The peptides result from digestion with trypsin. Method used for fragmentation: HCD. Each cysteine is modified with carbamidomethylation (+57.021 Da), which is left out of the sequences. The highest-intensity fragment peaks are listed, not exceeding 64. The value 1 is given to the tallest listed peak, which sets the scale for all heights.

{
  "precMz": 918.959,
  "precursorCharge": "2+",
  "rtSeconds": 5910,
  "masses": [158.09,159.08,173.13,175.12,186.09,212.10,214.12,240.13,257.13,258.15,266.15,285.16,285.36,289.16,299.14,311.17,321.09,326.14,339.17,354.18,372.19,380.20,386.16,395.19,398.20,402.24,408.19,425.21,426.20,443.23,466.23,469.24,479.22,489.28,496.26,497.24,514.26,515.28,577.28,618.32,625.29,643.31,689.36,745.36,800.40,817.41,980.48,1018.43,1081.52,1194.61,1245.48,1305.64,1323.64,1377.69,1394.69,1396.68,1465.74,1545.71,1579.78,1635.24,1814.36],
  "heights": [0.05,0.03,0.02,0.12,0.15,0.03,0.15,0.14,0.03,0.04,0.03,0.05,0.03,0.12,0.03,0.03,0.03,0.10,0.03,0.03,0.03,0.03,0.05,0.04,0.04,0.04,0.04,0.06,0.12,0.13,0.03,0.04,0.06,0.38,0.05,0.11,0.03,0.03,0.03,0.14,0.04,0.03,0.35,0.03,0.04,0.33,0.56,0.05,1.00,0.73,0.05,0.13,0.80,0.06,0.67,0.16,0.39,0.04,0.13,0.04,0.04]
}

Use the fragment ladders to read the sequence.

The precursor ion at m/z 918.959 carries charge 2+, so its neutral mass is 1835.903 Da.

The y series goes from the C-terminus, and its starting value is water plus a proton (19.018):
y1 175.12: +156.10 = R
y2 289.16: +114.04 = N
y3 402.24: +113.08 = L/I
y4 489.28: +87.04 = S
y5 618.32: +129.04 = E
y6 689.36: +71.04 = A
y7 817.41: +128.05 = Q
y8 980.48: +163.07 = Y
y9 1081.52: +101.04 = T
y10 1194.61: +113.09 = L/I
y11 1323.64: +129.03 = E
y12 1394.69: +71.05 = A
y13 1465.74: +71.05 = A
y14 1579.78: +114.04 = N
Going from the last y ion to the whole peptide (MH+): 257.13 = maybe A + W, or E + K, or R + T; order not shown

From a start of one proton (1.007), the b ions read from the N-terminal end:
b2 159.08: +158.07 = maybe A + S, or G + T; order not shown
b3 258.15: +99.07 = V
b4 372.19: +114.04 = N
b5 443.23: +71.04 = A
b6 514.26: +71.03 = A
b7 643.31: +129.05 = E

From these steps alone: <gap 158.07>VNAAELTYQAESLNR. L is written for L/I.

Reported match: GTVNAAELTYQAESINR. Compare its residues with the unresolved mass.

Gap 158.07 -> GT (158.069)
Its calculated mass is 1835.901 Da, and the precursor gives 1835.903.

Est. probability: 0.99
Annotation:
158.09 y1-NH3
159.08 b2
175.12 y1
186.09 NA internal
214.12 VN internal
240.13 b3-H2O
257.13 NAA internal
258.15 b3
285.16 VNA internal
289.16 y2
354.18 b4-H2O
372.19 b4
386.16 NAAE internal
402.24 y3
425.21 b5-H2O
426.20 b5-NH3
443.23 b5
489.28 y4
496.26 b6-H2O
497.24 b6-NH3
514.26 b6
618.32 y5
625.29 b7-H2O
643.31 b7
689.36 y6
800.40 y7-NH3
817.41 y7
980.48 y8
1081.52 y9
1194.61 y10
1305.64 y11-H2O
1323.64 y11
1394.69 y12
1465.74 y13
1579.78 y14